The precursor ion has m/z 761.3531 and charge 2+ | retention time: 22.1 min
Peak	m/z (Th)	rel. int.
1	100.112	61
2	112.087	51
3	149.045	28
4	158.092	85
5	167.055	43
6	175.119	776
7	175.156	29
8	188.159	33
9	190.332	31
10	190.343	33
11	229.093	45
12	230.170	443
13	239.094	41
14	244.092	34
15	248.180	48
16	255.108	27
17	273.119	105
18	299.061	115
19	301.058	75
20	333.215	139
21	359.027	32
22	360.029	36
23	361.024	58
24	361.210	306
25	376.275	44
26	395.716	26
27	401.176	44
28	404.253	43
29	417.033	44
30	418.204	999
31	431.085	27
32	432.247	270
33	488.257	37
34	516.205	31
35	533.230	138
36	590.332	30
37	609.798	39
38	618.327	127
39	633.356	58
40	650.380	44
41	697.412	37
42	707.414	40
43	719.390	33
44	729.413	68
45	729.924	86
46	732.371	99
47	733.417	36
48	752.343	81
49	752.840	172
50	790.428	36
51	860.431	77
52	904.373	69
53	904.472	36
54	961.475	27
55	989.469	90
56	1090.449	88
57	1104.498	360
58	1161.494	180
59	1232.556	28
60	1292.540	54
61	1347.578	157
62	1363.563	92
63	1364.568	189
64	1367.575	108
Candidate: [TMT6plex]-MAWNQEDGADR (prob. 99%)
Mods: a TMT 6/10/11-plex tag on the N-terminus | Molecular formula: C60[13C]4H97N18[15N]O22S | Theoretical neutral mass: 1520.6881 Da | Mass error: +2.3 ppm | Share of listed intensity explained: 73% | Backbone bonds with an ion: 9 of 10 | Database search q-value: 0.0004 | Neutral mass: 1520.692 Da | Cleavage: one end was not made by the enzyme
Matched peaks:
Imm-R-NH3: 112.09
y1-NH3: 158.09
y1: 175.12
whole tag: 230.17
internal DGA: 244.09
y2-NH3: 273.12
a1: 333.22
b1: 361.21
y4-NH3: 401.18
a2: 404.25
y4: 418.20
b2: 432.25
y5-NH3: 516.21
y5: 533.23
a3: 590.33
b3: 618.33
b4: 732.37
prec-H2O 2+: 752.34
prec-NH3 2+: 752.84
b5: 860.43
y8: 904.37
a6: 961.48
b6: 989.47
y9: 1090.45
b7: 1104.50
y10: 1161.49
b9: 1232.56
b10: 1347.58

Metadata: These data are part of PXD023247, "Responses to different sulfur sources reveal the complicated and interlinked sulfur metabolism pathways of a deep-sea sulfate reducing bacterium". Sample species: Oceanidesulfovibrio marinus. The sample: run type: fraction series; strain: CS1; material: cells. Digestion enzyme: trypsin. These are HCD spectra acquired on Q Exactive Plus.